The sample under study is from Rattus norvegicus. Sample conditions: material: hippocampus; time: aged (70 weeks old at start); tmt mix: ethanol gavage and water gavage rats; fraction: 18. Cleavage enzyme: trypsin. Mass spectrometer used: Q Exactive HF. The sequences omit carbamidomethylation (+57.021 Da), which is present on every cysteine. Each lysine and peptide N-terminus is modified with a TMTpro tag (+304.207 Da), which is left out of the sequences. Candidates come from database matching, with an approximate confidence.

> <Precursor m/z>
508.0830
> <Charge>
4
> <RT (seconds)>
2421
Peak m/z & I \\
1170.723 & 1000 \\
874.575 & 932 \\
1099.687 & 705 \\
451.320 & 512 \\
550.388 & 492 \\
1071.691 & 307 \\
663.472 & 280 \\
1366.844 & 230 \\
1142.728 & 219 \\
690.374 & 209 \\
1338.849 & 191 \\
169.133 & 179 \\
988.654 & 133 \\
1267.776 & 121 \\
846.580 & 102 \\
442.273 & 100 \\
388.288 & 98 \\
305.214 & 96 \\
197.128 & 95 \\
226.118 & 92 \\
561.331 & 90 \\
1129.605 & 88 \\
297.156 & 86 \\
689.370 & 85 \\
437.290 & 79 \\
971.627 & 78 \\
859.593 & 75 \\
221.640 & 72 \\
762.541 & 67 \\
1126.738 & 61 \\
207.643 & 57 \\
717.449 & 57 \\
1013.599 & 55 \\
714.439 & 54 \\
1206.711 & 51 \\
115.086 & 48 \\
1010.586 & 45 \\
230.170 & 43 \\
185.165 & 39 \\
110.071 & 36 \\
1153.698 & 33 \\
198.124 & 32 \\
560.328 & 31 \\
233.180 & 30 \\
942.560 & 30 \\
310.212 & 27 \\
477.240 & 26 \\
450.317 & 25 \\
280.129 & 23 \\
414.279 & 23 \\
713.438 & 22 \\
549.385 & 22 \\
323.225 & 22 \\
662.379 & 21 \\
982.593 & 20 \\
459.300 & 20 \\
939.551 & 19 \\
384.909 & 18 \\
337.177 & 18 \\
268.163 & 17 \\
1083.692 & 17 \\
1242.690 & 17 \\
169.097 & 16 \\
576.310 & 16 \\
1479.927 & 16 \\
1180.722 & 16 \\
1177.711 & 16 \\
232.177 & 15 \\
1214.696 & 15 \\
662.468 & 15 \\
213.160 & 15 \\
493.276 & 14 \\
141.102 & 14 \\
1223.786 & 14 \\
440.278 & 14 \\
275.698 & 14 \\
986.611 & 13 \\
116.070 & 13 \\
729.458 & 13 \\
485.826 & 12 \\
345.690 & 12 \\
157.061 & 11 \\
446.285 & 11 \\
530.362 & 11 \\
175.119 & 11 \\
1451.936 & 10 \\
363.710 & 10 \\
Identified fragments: 451.320 (y1 +K) | 550.388 (y2 +V) | 275.698 (y2²⁺) | 663.472 (y3 +I) | 762.541 (y4 +V) | 859.593 (y5 +P) | 442.273 (b1 +H) | 221.640 (b1²⁺) | 874.575 (b2 +K) | 971.627 (b3 +P) | 1099.687 (b4 +Q) | 1170.723 (b5 +A) | 1267.776 (b6 +P) | 1366.844 (b7 +V) | 1479.927 (b8 +I) | 1153.698 (b5-NH3) | 414.279 (a1) | 846.580 (a2) | 1071.691 (a4) | 1142.728 (a5) | 1338.849 (a7) | 1451.936 (a8) | 141.102 (internal AP-CO) | 169.097 (internal AP) | 169.133 (internal PV-CO) | 185.165 (internal VI-CO) | 197.128 (internal PV) | 198.124 (internal PQ-CO) | 213.160 (internal VI) | 226.118 (internal PQ) | 297.156 (internal PQA) | 310.212 (internal PVI) | 493.276 (internal PQAPV) | 530.362 (internal KP) | 729.458 (internal KPQA) | 110.071 (H immonium) | 305.214 (cleaved tag)
Proposed sequence: HKPQAPVIVK, 0.99
Mods: only the fixed ones | Theoretical neutral mass: 2028.3030 Da | Error: -0.0 ppm | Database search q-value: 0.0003 | Source protein: Glutamate receptor ionotropic, kainate 2 (Grik2, P42260) | Residues: 877-886